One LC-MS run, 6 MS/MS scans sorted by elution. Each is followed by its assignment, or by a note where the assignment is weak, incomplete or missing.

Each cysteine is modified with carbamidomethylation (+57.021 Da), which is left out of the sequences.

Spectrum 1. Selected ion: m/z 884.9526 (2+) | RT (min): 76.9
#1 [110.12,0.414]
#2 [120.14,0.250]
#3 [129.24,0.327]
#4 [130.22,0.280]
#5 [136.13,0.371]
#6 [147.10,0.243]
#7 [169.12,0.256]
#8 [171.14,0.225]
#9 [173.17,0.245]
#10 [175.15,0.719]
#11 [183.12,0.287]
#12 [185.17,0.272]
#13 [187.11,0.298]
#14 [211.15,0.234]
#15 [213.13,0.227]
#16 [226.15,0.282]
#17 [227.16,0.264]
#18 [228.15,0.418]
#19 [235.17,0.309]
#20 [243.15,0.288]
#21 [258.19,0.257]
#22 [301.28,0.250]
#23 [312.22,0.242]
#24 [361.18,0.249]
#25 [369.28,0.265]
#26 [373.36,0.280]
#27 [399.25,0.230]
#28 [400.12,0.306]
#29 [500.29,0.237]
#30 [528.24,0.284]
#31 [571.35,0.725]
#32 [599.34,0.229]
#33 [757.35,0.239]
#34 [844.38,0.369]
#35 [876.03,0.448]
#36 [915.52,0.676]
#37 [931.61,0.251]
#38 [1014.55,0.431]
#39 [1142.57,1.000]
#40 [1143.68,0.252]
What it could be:
* N(deam)GINQVGAVASWPIADR [85%]
* none of these [15%]
Modified residues: deamidation on N1
Bond coverage: 11 of 16
Residues whose order the peaks leave open: N1-G2, I3-N4, G7-A8, P13-I14, A15-D16
Ion assignments: {"y1": 175.15, "y3": 361.18, "y5": 571.35, "y6": 757.35, "y7": 844.38, "y8": 915.52, "y9": 1014.55, "y11": 1142.57, "b2": 173.17, "b4": 400.12, "b5": 528.24, "a3": 258.19, "a5": 500.29, "a6": 599.34, "precursor-H2O^2": 876.03, "y11+i": 1143.68}

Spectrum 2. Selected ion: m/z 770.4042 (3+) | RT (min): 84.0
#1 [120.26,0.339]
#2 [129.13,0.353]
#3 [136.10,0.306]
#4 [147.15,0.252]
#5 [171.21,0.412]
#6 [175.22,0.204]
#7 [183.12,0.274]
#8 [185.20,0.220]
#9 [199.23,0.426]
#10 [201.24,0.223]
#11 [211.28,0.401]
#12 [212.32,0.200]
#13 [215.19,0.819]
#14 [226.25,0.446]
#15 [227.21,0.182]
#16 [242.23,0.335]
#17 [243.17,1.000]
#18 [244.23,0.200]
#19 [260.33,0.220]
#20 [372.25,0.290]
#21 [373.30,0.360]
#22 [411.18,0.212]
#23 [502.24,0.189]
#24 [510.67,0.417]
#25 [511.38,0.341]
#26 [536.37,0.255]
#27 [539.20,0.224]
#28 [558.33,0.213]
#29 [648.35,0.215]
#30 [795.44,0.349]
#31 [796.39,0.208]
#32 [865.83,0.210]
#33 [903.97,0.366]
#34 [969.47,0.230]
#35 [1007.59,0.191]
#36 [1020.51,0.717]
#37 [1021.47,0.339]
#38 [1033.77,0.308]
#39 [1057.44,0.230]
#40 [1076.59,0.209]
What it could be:
* VVLFNKPYDVLPQFTDEAGR at M+1 [90%]
Modified residues: none
Bond coverage: 6 of 19
Residues whose order the peaks leave open: L3-D9, V10-L11, P12-Q13, T15-G19
Ion assignments: {"y1": 175.22, "y6": 648.35, "y7": 795.44, "y9": 1020.51, "b2": 199.23, "b9": 1076.59, "b9^2": 539.20, "y10-H2O^2": 558.33, "a2": 171.21, "imm F": 120.26, "imm Y": 136.10, "y7+i": 796.39, "y9+i": 1021.47}

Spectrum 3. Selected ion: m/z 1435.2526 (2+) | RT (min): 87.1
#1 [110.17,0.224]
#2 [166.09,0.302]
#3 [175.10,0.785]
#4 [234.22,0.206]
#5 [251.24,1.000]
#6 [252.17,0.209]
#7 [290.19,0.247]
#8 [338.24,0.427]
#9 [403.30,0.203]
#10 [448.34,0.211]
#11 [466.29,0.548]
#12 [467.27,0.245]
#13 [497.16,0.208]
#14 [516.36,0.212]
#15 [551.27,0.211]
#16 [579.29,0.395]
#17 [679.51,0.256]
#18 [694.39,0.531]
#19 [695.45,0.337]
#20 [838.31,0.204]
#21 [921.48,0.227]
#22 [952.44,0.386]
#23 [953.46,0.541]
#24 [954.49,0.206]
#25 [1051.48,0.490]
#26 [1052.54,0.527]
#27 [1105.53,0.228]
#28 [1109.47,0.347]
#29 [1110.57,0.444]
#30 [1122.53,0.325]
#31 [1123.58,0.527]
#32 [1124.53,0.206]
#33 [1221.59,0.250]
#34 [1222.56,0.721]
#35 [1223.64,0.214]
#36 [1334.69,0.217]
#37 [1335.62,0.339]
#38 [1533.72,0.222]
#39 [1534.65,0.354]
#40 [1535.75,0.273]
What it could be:
* IHSQLDSGNVAVLPVIDSTNQYLLDR at M+2 [95%]
Modified residues: none
Bond coverage: 18 of 25
Residues whose order the peaks leave open: I1-H2, S7-G8, P14-D17, S18-T19, N20-Q21
Ion assignments: {"y1": 175.10, "y2": 290.19, "y3": 403.30, "y4": 516.36, "y5": 679.51, "y7": 921.48, "y9": 1109.47, "y13": 1533.72, "b2": 251.24, "b3": 338.24, "b4": 466.29, "b5": 579.29, "b6": 694.39, "b8": 838.31, "b9": 952.44, "b10": 1051.48, "b11": 1122.53, "b12": 1221.59, "b13": 1334.69, "b4-H2O": 448.34, "b11-NH3": 1105.53, "a5": 551.27, "imm H": 110.17}

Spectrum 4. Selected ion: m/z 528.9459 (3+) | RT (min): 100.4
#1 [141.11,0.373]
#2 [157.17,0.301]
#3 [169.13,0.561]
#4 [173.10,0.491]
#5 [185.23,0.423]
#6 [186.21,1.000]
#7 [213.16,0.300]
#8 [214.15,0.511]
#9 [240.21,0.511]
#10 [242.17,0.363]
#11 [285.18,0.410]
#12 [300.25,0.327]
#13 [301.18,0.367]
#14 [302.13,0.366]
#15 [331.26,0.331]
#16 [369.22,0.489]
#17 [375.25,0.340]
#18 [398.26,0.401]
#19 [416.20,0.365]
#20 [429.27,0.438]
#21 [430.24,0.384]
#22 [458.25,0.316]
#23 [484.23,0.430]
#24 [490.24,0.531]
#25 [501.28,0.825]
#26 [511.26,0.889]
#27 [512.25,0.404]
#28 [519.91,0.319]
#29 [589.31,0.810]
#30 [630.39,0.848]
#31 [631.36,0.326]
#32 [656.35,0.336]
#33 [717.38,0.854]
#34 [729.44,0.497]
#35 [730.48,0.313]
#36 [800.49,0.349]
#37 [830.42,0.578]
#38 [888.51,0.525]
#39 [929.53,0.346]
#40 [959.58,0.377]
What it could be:
* GDEIAAVVLQVDAER [90%]
Modified residues: none
Bond coverage: 7 of 14
Residues whose order the peaks leave open: G1-D2, E3-V7, A13-R15
Ion assignments: {"y3": 375.25, "y4": 490.24, "y5": 589.31, "y6": 717.38, "y7": 830.42, "y7^2": 416.20, "y8": 929.53, "b2": 173.10, "b7": 656.35, "y1-H2O": 157.17}

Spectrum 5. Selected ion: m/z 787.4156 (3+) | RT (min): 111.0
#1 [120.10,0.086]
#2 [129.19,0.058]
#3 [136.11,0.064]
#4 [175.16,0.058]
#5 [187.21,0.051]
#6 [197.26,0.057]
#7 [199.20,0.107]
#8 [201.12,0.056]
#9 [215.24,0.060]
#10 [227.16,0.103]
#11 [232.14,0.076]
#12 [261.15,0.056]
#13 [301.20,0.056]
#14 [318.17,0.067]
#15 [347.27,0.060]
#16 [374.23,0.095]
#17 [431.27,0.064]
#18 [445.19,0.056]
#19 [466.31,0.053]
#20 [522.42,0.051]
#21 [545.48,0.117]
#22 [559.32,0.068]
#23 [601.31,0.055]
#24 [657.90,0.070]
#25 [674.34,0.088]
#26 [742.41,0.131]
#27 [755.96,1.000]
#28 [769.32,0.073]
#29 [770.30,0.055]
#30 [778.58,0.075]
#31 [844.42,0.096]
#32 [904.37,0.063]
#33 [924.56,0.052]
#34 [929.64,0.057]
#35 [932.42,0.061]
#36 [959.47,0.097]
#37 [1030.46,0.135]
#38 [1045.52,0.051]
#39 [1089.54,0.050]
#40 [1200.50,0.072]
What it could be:
* WWARLMSIIEPDVLEFTPR at M+1 [40%]
* none of these [60%]
Ion assignments: {"y1": 175.16, "y7^2": 431.27, "b6": 844.42, "b7^2": 466.31, "y8-NH3": 959.47, "imm F": 120.10}

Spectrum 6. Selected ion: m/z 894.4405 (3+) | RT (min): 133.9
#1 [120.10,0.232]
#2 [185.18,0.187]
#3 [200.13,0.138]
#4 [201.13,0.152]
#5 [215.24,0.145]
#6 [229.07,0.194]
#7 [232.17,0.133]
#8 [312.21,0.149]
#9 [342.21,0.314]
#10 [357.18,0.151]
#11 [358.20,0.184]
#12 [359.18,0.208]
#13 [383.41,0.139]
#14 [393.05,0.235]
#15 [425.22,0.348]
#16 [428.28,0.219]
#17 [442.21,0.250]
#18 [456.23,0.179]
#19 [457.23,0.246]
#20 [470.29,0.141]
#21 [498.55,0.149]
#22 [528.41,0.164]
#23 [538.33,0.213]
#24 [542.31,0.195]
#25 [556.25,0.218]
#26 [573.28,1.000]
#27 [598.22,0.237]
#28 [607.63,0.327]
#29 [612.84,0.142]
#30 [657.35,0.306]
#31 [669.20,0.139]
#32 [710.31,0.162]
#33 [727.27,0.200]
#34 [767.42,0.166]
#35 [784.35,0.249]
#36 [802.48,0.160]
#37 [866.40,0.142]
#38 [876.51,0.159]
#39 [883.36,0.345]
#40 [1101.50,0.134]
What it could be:
* (+26)-AGSNNQEGVLDIIDSVLNNEPPFNV [35%]
* none of these [65%]
Ion assignments: {"y2": 232.17, "y5": 573.28, "b5": 470.29, "b6": 598.22, "b7": 727.27, "b8": 784.35, "b9": 883.36, "b12^2": 612.84, "b13^2": 669.20, "b17^2": 876.51, "b7-NH3": 710.31, "b9-NH3": 866.40, "a5 or b9^2": 442.21, "y5-NH3 or b11^2": 556.25, "imm F": 120.10}

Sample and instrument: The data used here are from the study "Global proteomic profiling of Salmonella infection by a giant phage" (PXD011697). Source species: Salmonella phage SPN3US. Recorded for this sample: material: cells; medium: M9CA medium with glucose. Proteins were subjected to digestion with trypsin. MS instrument: Orbitrap Fusion Lumos. MS2 resolution: low (0.5 m/z tolerance).